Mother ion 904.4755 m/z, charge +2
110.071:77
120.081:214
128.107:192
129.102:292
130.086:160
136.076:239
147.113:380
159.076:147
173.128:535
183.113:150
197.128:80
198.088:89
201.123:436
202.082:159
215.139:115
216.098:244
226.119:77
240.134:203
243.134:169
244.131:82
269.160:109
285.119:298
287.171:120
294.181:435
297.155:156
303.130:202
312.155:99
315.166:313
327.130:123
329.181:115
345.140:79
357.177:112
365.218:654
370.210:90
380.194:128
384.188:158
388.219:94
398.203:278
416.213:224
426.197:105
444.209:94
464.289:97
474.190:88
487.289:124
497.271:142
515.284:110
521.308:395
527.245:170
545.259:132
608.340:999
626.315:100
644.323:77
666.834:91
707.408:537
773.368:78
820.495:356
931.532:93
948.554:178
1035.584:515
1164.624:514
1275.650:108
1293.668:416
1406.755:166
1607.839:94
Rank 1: VTGGSLEESQLVSGVAFK
Certainty: secure, 99%
Modifications: none
Formula: C79H130N20O28
Calculated monoisotopic mass: 1806.9363 Da
Error: +0.1 ppm
Explained intensity: 80%
Cleavages seen: 15 of 17
Species: Drosophila melanogaster
Measured neutral mass: 1806.936 Da
Stretches of unproven order: V1-T2
Identified fragments:
110.071:77 "unknown"
120.081:214 "immonium F"
128.107:192 "unknown"
129.102:292 "y1-H2O"
130.086:160 "y1-NH3"
136.076:239 "unknown"
147.113:380 "y1"
159.076:147 "TG internal"
173.128:535 "a2"
183.113:150 "b2-H2O"
197.128:80 "unknown"
198.088:89 "SQ-H2O internal"
201.123:436 "b2"
202.082:159 "GGS internal"
215.139:115 "LE-CO internal"
216.098:244 "SQ internal"
226.119:77 "VSG-H2O internal"
240.134:203 "b3-H2O"
243.134:169 "LE internal"
244.131:82 "VSG internal"
269.160:109 "unknown"
285.119:298 "unknown"
287.171:120 "a4"
294.181:435 "y2"
297.155:156 "b4-H2O"
303.130:202 "TGGS internal"
312.155:99 "unknown"
315.166:313 "b4"
327.130:123 "ESQ-H2O internal"
329.181:115 "SQL internal"
345.140:79 "ESQ internal"
357.177:112 "unknown"
365.218:654 "y3"
370.210:90 "unknown"
380.194:128 "unknown"
384.188:158 "b5-H2O"
388.219:94 "unknown"
398.203:278 "unknown"
416.213:224 "unknown"
426.197:105 "unknown"
444.209:94 "unknown"
464.289:97 "y4"
474.190:88 "unknown"
487.289:124 "a6"
497.271:142 "b6-H2O"
515.284:110 "b6"
521.308:395 "y5"
527.245:170 "unknown"
545.259:132 "unknown"
608.340:999 "y6"
626.315:100 "b7-H2O"
644.323:77 "b7"
666.834:91 "unknown"
707.408:537 "y7"
773.368:78 "b8"
820.495:356 "y8"
931.532:93 "y9-NH3"
948.554:178 "y9"
1035.584:515 "y10"
1164.624:514 "y11"
1275.650:108 "y12-H2O"
1293.668:416 "y12"
1406.755:166 "y13"
1607.839:94 "y16"

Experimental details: Organism: Drosophila melanogaster. Protease for the digest: trypsin. How were the spectra acquired? On Q Exactive, using HCD.